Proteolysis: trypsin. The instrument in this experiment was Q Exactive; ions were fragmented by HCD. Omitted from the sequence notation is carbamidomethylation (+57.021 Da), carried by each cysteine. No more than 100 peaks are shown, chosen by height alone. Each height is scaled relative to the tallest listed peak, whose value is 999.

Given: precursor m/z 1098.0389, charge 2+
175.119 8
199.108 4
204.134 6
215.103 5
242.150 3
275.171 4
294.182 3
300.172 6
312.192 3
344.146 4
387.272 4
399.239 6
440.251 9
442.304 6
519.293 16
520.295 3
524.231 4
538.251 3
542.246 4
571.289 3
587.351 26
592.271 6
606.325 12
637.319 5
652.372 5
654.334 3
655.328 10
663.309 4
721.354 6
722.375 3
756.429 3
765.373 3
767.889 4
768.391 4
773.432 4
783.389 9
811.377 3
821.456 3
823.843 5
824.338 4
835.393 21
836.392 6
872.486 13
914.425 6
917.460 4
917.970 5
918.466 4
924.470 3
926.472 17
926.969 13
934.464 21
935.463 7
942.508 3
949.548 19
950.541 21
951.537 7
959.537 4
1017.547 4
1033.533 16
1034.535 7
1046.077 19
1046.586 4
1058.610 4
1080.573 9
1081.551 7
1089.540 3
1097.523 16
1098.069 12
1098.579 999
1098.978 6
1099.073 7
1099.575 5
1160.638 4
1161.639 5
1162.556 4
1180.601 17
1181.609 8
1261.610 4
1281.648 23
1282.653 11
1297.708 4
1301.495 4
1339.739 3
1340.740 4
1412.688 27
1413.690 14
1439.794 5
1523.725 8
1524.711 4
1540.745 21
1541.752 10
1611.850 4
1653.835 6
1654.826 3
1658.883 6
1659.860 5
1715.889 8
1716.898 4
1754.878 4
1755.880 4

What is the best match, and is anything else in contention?
VDEPTLQMTFVVNDSPFAGK (0.99)

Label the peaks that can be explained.
ion	m/z
int. PT	199.108
y2	204.134
b2	215.103
int. LQ	242.150
y3	275.171
int. PTL-H2O	294.182
int. PTL	312.192
b3	344.146
int. PTLQ	440.251
y5	519.293
y5+i	520.295
b5-H2O	524.231
b5	542.246
int. PTLQM	571.289
y6	606.325
b6-H2O	637.319
b6	655.328
y7	721.354
b7-H2O	765.373
b7	783.389
y8	835.393
y8+i	836.392
b8	914.425
y17-H2O^2	917.460
y17^2	926.472
y17^2+i	926.969
y9	934.464
y9+i	935.463
y10	1033.533
y10+i	1034.535
b10	1162.556
y11	1180.601
y11+i	1181.609
b11	1261.610
y12	1281.648
y12+i	1282.653
y13	1412.688
y13+i	1413.690
y14-NH3	1523.725
y14	1540.745
y14+i	1541.752
y15	1653.835
y15+i	1654.826
y16	1754.878
y16+i	1755.880

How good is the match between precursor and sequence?
Calculated m/z 1098.0381 implies an error of +0.7 ppm.

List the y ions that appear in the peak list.
y2, y3, y5, y6, y7, y8, y9, y10, y11, y12, y13, y14, y15, y16 and y17.

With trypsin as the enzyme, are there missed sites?
None.

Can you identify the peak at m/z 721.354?
m/z 721.354 = y7; the last 7 residues (DSPFAGK), charge 1+.